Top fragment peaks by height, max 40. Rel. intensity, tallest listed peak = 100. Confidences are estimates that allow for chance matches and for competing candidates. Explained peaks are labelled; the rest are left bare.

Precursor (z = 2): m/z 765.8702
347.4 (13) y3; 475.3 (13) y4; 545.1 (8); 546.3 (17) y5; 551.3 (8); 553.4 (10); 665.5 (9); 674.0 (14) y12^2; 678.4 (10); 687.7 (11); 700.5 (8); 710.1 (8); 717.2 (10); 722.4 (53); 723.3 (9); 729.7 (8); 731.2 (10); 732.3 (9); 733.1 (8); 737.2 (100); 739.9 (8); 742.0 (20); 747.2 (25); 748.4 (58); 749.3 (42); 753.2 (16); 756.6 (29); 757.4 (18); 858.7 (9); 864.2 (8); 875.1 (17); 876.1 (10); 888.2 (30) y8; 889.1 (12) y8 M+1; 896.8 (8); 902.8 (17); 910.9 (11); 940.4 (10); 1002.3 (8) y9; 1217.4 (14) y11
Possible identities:
1. ALETNNNDLAQAEK | very strong, 99%
PTMs: none; Molecular formula: C62H103N19O26; Error: -4.1 ppm; Explained intensity: 17%; Bond coverage: 7 of 13; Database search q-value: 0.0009; Protein: Elongation factor Ts, mitochondrial (BEMITA_LOCUS6884, A0A9P0ACX8); Order not fixed by the main ion series: A1-L2, T4-N5, N7-L9, A12-K14

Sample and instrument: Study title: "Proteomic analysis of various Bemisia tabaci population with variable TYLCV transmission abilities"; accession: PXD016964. The sample originates from Bemisia tabaci. Experimental condition: material: whole adult insects; medium: cotton seedlings. enzyme=trypsin. MS used: LTQ Orbitrap Velos. Fragment masses are of low resolution, good to about 0.5 m/z.